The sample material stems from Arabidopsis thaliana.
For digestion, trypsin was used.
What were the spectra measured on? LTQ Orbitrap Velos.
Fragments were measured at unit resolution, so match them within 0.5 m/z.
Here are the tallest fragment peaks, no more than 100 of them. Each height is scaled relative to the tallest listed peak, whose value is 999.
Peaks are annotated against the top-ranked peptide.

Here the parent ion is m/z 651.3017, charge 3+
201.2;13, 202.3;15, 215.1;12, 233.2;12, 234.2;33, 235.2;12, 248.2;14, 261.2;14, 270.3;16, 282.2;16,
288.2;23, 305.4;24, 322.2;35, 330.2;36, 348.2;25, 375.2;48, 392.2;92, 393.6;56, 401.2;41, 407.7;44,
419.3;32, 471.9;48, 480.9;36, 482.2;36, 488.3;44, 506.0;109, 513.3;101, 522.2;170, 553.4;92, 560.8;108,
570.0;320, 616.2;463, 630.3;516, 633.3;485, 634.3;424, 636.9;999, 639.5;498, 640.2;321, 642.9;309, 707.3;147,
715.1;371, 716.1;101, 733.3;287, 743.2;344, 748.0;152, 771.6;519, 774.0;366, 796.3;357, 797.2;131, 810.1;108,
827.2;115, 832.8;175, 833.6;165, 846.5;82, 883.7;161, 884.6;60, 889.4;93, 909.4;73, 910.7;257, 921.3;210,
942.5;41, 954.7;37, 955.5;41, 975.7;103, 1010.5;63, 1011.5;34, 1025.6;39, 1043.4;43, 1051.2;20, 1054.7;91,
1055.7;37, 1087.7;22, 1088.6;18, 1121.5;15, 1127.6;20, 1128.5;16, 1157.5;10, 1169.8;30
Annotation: {"y2": 288.2, "y3-H2O": 401.2, "b12^2": 407.7, "y3": 419.3, "b13^2": 471.9, "y8^2": 506.0, "b14-H2O^2": 513.3, "b14^2": 522.2, "b15-H2O^2 or y9^2": 570.0, "b11": 715.1, "b11 iso1": 716.1, "y13^2": 733.3, "y6": 796.3, "y6 iso1": 797.2, "y16-H2O^2": 810.1, "b19^2": 832.8, "b20^2": 889.4, "y7": 909.4, "b13": 942.5, "y8": 1010.5, "y8 iso1": 1011.5, "b14": 1043.4}
Candidate: SGGGGGGGGGNVQTIDDFMLR
Certainty: highly likely, 90%
Formula: C79H126N26O30S
Precursor mass error: -1.1 ppm
Explained intensity: 26%
Bond coverage: 9 of 20
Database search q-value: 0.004